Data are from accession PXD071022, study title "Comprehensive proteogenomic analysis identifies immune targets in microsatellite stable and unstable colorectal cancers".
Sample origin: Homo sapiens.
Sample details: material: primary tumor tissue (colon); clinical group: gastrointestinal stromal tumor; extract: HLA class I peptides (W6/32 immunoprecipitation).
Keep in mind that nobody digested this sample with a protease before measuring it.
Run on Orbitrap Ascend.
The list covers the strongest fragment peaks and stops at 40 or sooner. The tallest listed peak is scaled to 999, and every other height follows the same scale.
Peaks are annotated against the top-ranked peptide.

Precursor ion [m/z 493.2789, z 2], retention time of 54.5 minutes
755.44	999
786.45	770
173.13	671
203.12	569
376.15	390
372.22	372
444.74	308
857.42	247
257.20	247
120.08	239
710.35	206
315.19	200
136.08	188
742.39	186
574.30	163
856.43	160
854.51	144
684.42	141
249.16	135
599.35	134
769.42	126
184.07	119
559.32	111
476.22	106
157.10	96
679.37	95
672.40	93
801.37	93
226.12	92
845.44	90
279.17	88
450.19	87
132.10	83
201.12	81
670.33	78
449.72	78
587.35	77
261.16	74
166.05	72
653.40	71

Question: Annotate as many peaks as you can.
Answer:
y3	372.22
y5	599.35
y7	755.44
y8	854.51
a2	203.12

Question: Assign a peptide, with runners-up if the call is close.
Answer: MVGVNLPQK
Match confidence: 99%

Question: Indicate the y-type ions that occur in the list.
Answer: y3, y5, y7 and y8.

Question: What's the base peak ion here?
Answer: m/z 755.44, ion y7, the last 7 residues (GVNLPQK), charge 1+.

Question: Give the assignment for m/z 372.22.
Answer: mz=372.22; ion=y3; description=the last 3 residues (PQK), charge 1+

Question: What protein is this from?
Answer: Phosphoglycerate kinase 1 (PGK1, P00558), residues 176 to 184.